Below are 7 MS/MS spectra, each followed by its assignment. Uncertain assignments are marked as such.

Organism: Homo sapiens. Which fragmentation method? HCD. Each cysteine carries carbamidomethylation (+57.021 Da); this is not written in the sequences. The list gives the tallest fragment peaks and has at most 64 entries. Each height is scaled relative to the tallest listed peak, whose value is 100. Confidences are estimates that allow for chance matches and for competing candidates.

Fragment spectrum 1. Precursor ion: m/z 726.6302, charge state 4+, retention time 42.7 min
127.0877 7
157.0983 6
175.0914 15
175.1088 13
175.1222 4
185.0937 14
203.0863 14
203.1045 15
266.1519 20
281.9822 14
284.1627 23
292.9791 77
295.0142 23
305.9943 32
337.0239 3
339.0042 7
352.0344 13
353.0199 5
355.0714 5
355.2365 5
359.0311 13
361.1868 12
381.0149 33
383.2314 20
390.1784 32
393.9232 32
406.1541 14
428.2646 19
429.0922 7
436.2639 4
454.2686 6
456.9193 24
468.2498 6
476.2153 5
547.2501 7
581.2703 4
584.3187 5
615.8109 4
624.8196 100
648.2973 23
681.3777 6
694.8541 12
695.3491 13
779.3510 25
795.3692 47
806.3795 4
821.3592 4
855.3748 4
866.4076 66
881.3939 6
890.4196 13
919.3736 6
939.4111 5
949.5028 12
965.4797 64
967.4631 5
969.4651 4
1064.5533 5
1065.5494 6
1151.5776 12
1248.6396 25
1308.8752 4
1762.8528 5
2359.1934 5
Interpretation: GKQAKVLEN[+0.9840]AEGARTTPSVVAFTADGER (confidence 50%); or GKQ[+0.9840]AKVLENAEGARTTPSVVAFTADGER (confidence 35%); or GKQAKVLENAEGARTTPSVVAFTADGER with an M+1 precursor (confidence 5%)
From protein: Stress-70 protein, mitochondrial (HSPA9, P38646)
Protein positions: 72-99
Annotated peaks (best match):
127.0877 7 ?
157.0983 6 ?
175.0914 15 ?
175.1088 13 ?
175.1222 4 y1
185.0937 14 ?
203.0863 14 ?
203.1045 15 ?
266.1519 20 int(PSV-H2O)
281.9822 14 ?
284.1627 23 int(PSV)
292.9791 77 ?
295.0142 23 ?
305.9943 32 ?
337.0239 3 ?
339.0042 7 ?
352.0344 13 ?
353.0199 5 ?
355.0714 5 ?
355.2365 5 ?
359.0311 13 ?
361.1868 12 y3
381.0149 33 ?
383.2314 20 int(PSVV)
390.1784 32 ?
393.9232 32 ?
406.1541 14 ?
428.2646 19 ?
429.0922 7 ?
436.2639 4 ?
454.2686 6 int(PSVVA)
456.9193 24 ?
468.2498 6 ?
476.2153 5 y4
547.2501 7 y5
581.2703 4 ?
584.3187 5 ?
615.8109 4 y12-H2O 2+
624.8196 100 y12 2+
648.2973 23 y6
681.3777 6 ?
694.8541 12 ?
695.3491 13 ?
779.3510 25 ?
795.3692 47 y7
806.3795 4 ?
821.3592 4 ?
855.3748 4 ?
866.4076 66 y8
881.3939 6 ?
890.4196 13 ?
919.3736 6 ?
939.4111 5 ?
949.5028 12 y27 3+
965.4797 64 y9
967.4631 5 ?
969.4651 4 ?
1064.5533 5 y10
1065.5494 6 ?
1151.5776 12 y11
1248.6396 25 y12
1308.8752 4 ?
1762.8528 5 ?
2359.1934 5 ?

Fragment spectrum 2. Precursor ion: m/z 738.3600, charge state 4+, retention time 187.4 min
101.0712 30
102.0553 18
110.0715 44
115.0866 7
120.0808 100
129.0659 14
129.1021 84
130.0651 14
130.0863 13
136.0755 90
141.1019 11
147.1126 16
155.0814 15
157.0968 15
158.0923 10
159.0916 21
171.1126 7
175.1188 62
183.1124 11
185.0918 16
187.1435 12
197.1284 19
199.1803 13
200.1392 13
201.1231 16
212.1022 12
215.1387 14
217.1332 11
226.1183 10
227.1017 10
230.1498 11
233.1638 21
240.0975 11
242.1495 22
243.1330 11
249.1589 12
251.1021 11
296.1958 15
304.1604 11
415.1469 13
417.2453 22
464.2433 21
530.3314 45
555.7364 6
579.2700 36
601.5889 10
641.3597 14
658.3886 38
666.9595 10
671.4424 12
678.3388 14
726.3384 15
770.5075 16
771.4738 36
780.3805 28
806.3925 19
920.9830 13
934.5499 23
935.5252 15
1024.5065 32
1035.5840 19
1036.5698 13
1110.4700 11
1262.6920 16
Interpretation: PSDDTKGFFDPNTHENLTYLQLLQ[+0.9840]R (confidence 99%)
Error: -1.2 ppm
Matched intensity: 57%
From protein: Epiplakin (EPPK1, P58107)
Protein positions: 5047-5071
Annotated peaks:
101.0712 30 immonium Q
102.0553 18 immonium E
110.0715 44 immonium H
115.0866 7 ?
120.0808 100 immonium F
129.0659 14 ?
129.1021 84 ?
130.0651 14 ?
130.0863 13 ?
136.0755 90 immonium Y
141.1019 11 ?
147.1126 16 ?
155.0814 15 ?
157.0968 15 a2
158.0923 10 y1-NH3
159.0916 21 ?
171.1126 7 ?
175.1188 62 y1
183.1124 11 ?
185.0918 16 b2
187.1435 12 int(LT-CO)
197.1284 19 int(LT-H2O)
199.1803 13 ?
200.1392 13 ?
201.1231 16 ?
212.1022 12 int(PN)
215.1387 14 int(LT)
217.1332 11 ?
226.1183 10 ?
227.1017 10 ?
230.1498 11 int(TK)
233.1638 21 ?
240.0975 11 ?
242.1495 22 int(LQ)
243.1330 11 int(LQ[+0.9840])
249.1589 12 ?
251.1021 11 ?
296.1958 15 ?
304.1604 11 y2
415.1469 13 b4
417.2453 22 y3
464.2433 21 ?
530.3314 45 y4
555.7364 6 b10 2+
579.2700 36 ?
601.5889 10 b16 3+
641.3597 14 y5-NH3
658.3886 38 y5
666.9595 10 ?
671.4424 12 ?
678.3388 14 ?
726.3384 15 ?
770.5075 16 ?
771.4738 36 y6
780.3805 28 ?
806.3925 19 ?
920.9830 13 y15 2+
934.5499 23 y7
935.5252 15 ?
1024.5065 32 ?
1035.5840 19 y8
1036.5698 13 ?
1110.4700 11 b10
1262.6920 16 y10

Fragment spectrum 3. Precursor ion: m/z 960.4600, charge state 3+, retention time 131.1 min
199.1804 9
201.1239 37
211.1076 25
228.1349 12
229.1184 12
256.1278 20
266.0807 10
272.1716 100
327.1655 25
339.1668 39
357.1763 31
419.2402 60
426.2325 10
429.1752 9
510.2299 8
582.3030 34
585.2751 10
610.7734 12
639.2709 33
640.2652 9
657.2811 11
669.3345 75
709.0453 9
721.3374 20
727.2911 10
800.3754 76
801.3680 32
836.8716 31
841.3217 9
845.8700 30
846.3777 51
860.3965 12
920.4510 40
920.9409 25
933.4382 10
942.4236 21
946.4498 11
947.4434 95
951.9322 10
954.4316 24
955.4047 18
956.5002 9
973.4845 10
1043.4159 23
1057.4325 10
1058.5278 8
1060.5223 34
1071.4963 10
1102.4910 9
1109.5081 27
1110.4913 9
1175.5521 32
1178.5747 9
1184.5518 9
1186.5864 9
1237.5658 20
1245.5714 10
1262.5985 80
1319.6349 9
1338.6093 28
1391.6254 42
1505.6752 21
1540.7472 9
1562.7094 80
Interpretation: GERPVQHREVQGNESDLFMSYFPR with an M+1 precursor (confidence 30%); or GERPVQ[+0.9840]HREVQGNESDLFMSYFPR (confidence 25%); or GERPVQHREVQ[+0.9840]GNESDLFMSYFPR (confidence 20%); or GERPVQHREVQGN[+0.9840]ESDLFMSYFPR (confidence 15%)
From protein: Macrophage-capping protein (CAPG, P40121)
Protein positions: 89-112
Annotated peaks (best match):
199.1804 9 ?
201.1239 37 int(EV-CO)
211.1076 25 int(EV-H2O)
228.1349 12 int(VQ)
229.1184 12 int(EV)
256.1278 20 ?
266.0807 10 ?
272.1716 100 y2
327.1655 25 ?
339.1668 39 int(EVQ-H2O)
357.1763 31 int(EVQ)
419.2402 60 y3
426.2325 10 ?
429.1752 9 int(QGNE)
510.2299 8 ?
582.3030 34 y4
585.2751 10 ?
610.7734 12 ?
639.2709 33 ?
640.2652 9 ?
657.2811 11 ?
669.3345 75 y5
709.0453 9 ?
721.3374 20 ?
727.2911 10 ?
800.3754 76 y6
801.3680 32 ?
836.8716 31 y14-H2O 2+
841.3217 9 ?
845.8700 30 y14 2+
846.3777 51 y14 2+ isotope
860.3965 12 ?
920.4510 40 ?
920.9409 25 ?
933.4382 10 ?
942.4236 21 ?
946.4498 11 ?
947.4434 95 y7
951.9322 10 ?
954.4316 24 ?
955.4047 18 ?
956.5002 9 ?
973.4845 10 ?
1043.4159 23 ?
1057.4325 10 ?
1058.5278 8 ?
1060.5223 34 y8
1071.4963 10 ?
1102.4910 9 ?
1109.5081 27 ?
1110.4913 9 ?
1175.5521 32 y9
1178.5747 9 ?
1184.5518 9 ?
1186.5864 9 ?
1237.5658 20 ?
1245.5714 10 y10-NH3
1262.5985 80 y10
1319.6349 9 ?
1338.6093 28 ?
1391.6254 42 y11
1505.6752 21 y12
1540.7472 9 ?
1562.7094 80 y13

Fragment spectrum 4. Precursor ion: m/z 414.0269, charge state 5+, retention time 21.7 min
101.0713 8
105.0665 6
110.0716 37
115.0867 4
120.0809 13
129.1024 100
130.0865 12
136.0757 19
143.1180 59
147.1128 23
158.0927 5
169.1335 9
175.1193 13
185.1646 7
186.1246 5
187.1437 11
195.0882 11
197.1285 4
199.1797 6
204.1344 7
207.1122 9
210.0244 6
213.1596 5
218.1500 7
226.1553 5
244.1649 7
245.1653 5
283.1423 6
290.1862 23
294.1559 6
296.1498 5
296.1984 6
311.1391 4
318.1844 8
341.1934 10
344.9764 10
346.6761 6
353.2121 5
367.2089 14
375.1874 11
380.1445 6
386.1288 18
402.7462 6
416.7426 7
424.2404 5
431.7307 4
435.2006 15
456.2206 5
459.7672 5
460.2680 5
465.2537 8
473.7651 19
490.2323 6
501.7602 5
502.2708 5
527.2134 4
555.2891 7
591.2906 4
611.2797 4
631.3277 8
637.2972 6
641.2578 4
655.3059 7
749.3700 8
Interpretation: VRDKPHVNVGTIGHVDHGK with an M+1 precursor (confidence 90%)
Matched intensity: 44%
From protein: Elongation factor Tu, mitochondrial (TUFM, P49411)
Protein positions: 55-73
Annotated peaks:
101.0713 8 ?
105.0665 6 ?
110.0716 37 immonium H
115.0867 4 ?
120.0809 13 b2-NH3 2+
129.1024 100 y1-H2O
130.0865 12 y1-NH3
136.0757 19 ?
143.1180 59 ?
147.1128 23 y1
158.0927 5 ?
169.1335 9 ?
175.1193 13 ?
185.1646 7 ?
186.1246 5 y2-H2O
187.1437 11 ?
195.0882 11 ?
197.1285 4 ?
199.1797 6 ?
204.1344 7 y2
207.1122 9 ?
210.0244 6 ?
213.1596 5 ?
218.1500 7 ?
226.1553 5 ?
244.1649 7 ?
245.1653 5 ?
283.1423 6 ?
290.1862 23 ?
294.1559 6 int(GHV)
296.1498 5 ?
296.1984 6 ?
311.1391 4 ?
318.1844 8 ?
341.1934 10 y3
344.9764 10 ?
346.6761 6 y6 2+
353.2121 5 ?
367.2089 14 b6 2+
375.1874 11 y7 2+
380.1445 6 ?
386.1288 18 ?
402.7462 6 ?
416.7426 7 b7 2+
424.2404 5 ?
431.7307 4 y8 2+
435.2006 15 ?
456.2206 5 y4
459.7672 5 ?
460.2680 5 ?
465.2537 8 b8-NH3 2+
473.7651 19 b8 2+
490.2323 6 ?
501.7602 5 y10-H2O 2+
502.2708 5 ?
527.2134 4 ?
555.2891 7 y5
591.2906 4 ?
611.2797 4 ?
631.3277 8 ?
637.2972 6 ?
641.2578 4 ?
655.3059 7 ?
749.3700 8 y7

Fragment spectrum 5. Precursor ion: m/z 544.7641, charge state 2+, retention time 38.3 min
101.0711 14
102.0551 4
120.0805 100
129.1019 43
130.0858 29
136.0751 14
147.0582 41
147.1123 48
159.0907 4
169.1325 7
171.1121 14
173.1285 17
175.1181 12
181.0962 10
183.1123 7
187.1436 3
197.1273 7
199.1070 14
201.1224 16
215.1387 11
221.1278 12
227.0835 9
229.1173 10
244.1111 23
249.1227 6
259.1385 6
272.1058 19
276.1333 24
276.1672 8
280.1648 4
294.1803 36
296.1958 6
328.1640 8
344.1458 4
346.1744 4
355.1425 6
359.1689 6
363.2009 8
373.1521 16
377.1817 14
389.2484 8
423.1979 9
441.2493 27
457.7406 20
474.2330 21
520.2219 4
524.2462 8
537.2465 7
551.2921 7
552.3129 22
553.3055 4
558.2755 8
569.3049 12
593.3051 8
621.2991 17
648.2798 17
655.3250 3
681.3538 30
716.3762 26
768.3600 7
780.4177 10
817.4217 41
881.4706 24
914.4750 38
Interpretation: [+43.0058]-MPTFQFFK (confidence 99%)
Error: -2.2 ppm
Matched intensity: 71%
From protein: Thioredoxin (TXN, P10599)
Protein positions: 74-81
Annotated peaks:
101.0711 14 immonium Q
102.0551 4 ?
120.0805 100 immonium F
129.1019 43 y1-H2O
130.0858 29 y1-NH3
136.0751 14 ?
147.0582 41 a1
147.1123 48 y1
159.0907 4 ?
169.1325 7 ?
171.1121 14 int(PT-CO)
173.1285 17 ?
175.1181 12 ?
181.0962 10 int(PT-H2O)
183.1123 7 ?
187.1436 3 ?
197.1273 7 ?
199.1070 14 int(PT)
201.1224 16 ?
215.1387 11 ?
221.1278 12 int(TF-CO)
227.0835 9 ?
229.1173 10 ?
244.1111 23 a2
249.1227 6 int(TF)
259.1385 6 ?
272.1058 19 b2
276.1333 24 int(FQ)
276.1672 8 ?
280.1648 4 ?
294.1803 36 y2
296.1958 6 ?
328.1640 8 int(PTF-H2O)
344.1458 4 ?
346.1744 4 int(PTF)
355.1425 6 b3-H2O
359.1689 6 int(TFQ-H2O)
363.2009 8 ?
373.1521 16 b3
377.1817 14 int(TFQ)
389.2484 8 ?
423.1979 9 ?
441.2493 27 y3
457.7406 20 y7 2+
474.2330 21 int(PTFQ)
520.2219 4 b4
524.2462 8 int(TFQF)
537.2465 7 ?
551.2921 7 y4-H2O
552.3129 22 ?
553.3055 4 ?
558.2755 8 ?
569.3049 12 y4
593.3051 8 ?
621.2991 17 int(PTFQF)
648.2798 17 b5
655.3250 3 ?
681.3538 30 ?
716.3762 26 y5
768.3600 7 ?
780.4177 10 ?
817.4217 41 y6
881.4706 24 ?
914.4750 38 y7
Further peaks fit a co-eluting peptide: LTVEDPVTVEYITR, charge 3, m/z 545.63; its peaks: 175.1181 [y1]; 215.1387 [b2]; 276.1672 [y2]; 389.2484 [y3]; 552.3129 [y4]; 558.2755 [b5]; 655.3250 [b6]; 681.3538 [y5]; 780.4177 [y6]; 881.4706 [y7]

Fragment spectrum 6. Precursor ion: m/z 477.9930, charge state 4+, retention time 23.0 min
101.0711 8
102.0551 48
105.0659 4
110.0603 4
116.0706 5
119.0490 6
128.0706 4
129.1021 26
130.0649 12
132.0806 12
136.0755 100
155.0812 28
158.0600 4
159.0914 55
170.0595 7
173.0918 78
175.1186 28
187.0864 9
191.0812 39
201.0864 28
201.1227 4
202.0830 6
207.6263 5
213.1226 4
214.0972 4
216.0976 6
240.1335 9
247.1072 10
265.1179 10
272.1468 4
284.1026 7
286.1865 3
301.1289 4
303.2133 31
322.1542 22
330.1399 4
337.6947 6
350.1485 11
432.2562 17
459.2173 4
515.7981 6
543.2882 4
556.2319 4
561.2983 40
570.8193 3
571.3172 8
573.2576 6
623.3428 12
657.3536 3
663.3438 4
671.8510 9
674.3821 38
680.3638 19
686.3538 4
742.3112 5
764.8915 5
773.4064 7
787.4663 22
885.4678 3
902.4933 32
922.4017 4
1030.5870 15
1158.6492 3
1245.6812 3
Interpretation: AEYWNSQKDLLEQ[+0.9840]KR (confidence 99%)
Error: +2.7 ppm
Matched intensity: 74%
Annotated peaks:
101.0711 8 immonium Q
102.0551 48 immonium E
105.0659 4 ?
110.0603 4 ?
116.0706 5 ?
119.0490 6 ?
128.0706 4 ?
129.1021 26 ?
130.0649 12 ?
132.0806 12 ?
136.0755 100 immonium Y
155.0812 28 ?
158.0600 4 ?
159.0914 55 immonium W
170.0595 7 ?
173.0918 78 a2
175.1186 28 y1
187.0864 9 ?
191.0812 39 ?
201.0864 28 b2
201.1227 4 ?
202.0830 6 int(NS)
207.6263 5 ?
213.1226 4 ?
214.0972 4 ?
216.0976 6 int(SQ)
240.1335 9 ?
247.1072 10 ?
265.1179 10 ?
272.1468 4 y4-H2O 2+
284.1026 7 ?
286.1865 3 y2-NH3
301.1289 4 int(WN)
303.2133 31 y2
322.1542 22 int(YW-CO)
330.1399 4 int(NSQ)
337.6947 6 y5 2+
350.1485 11 int(YW)
432.2562 17 y3
459.2173 4 int(SQKD)
515.7981 6 y8 2+
543.2882 4 y4-H2O
556.2319 4 ?
561.2983 40 y4
570.8193 3 y9-H2O 2+
571.3172 8 y9-NH3 2+
573.2576 6 ?
623.3428 12 y10 2+
657.3536 3 y5-NH3
663.3438 4 ?
671.8510 9 y11-NH3 2+
674.3821 38 y5
680.3638 19 y11 2+
686.3538 4 ?
742.3112 5 ?
764.8915 5 y12-NH3 2+
773.4064 7 y12 2+
787.4663 22 y6
885.4678 3 y7-NH3
902.4933 32 y7
922.4017 4 ?
1030.5870 15 y8
1158.6492 3 y9
1245.6812 3 y10

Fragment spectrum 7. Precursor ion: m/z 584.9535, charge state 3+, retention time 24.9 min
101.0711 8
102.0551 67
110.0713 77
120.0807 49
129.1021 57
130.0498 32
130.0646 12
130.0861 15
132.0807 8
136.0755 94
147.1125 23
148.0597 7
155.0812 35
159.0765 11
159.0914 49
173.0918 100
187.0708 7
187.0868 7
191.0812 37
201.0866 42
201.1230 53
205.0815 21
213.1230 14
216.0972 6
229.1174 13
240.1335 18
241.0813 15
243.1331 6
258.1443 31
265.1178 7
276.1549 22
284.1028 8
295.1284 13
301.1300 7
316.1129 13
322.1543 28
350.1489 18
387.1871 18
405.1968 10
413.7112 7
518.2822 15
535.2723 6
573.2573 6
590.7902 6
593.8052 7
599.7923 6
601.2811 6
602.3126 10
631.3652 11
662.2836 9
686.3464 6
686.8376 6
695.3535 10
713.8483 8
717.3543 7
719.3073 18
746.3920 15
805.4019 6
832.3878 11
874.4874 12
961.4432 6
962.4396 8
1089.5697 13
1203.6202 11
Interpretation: AEYWNSQKDLLEQ[+0.9840]K (confidence 99%)
Error: +1.2 ppm
Matched intensity: 51%
Annotated peaks:
101.0711 8 immonium Q
102.0551 67 immonium E
110.0713 77 ?
120.0807 49 ?
129.1021 57 y1-H2O
130.0498 32 ?
130.0646 12 ?
130.0861 15 y1-NH3
132.0807 8 ?
136.0755 94 immonium Y
147.1125 23 y1
148.0597 7 ?
155.0812 35 ?
159.0765 11 ?
159.0914 49 immonium W
173.0918 100 a2
187.0708 7 ?
187.0868 7 ?
191.0812 37 ?
201.0866 42 b2
201.1230 53 ?
205.0815 21 ?
213.1230 14 ?
216.0972 6 ?
229.1174 13 ?
240.1335 18 ?
241.0813 15 ?
243.1331 6 ?
258.1443 31 y2-H2O
265.1178 7 ?
276.1549 22 y2
284.1028 8 ?
295.1284 13 ?
301.1300 7 ?
316.1129 13 ?
322.1543 28 ?
350.1489 18 ?
387.1871 18 y3-H2O
405.1968 10 y3
413.7112 7 ?
518.2822 15 y4
535.2723 6 ?
573.2573 6 ?
590.7902 6 ?
593.8052 7 y10-NH3 2+
599.7923 6 ?
601.2811 6 ?
602.3126 10 y10 2+
631.3652 11 y5
662.2836 9 ?
686.3464 6 y11-H2O 2+
686.8376 6 y11-NH3 2+
695.3535 10 y11 2+
713.8483 8 ?
717.3543 7 ?
719.3073 18 ?
746.3920 15 y6
805.4019 6 ?
832.3878 11 ?
874.4874 12 y7
961.4432 6 ?
962.4396 8 ?
1089.5697 13 y9
1203.6202 11 y10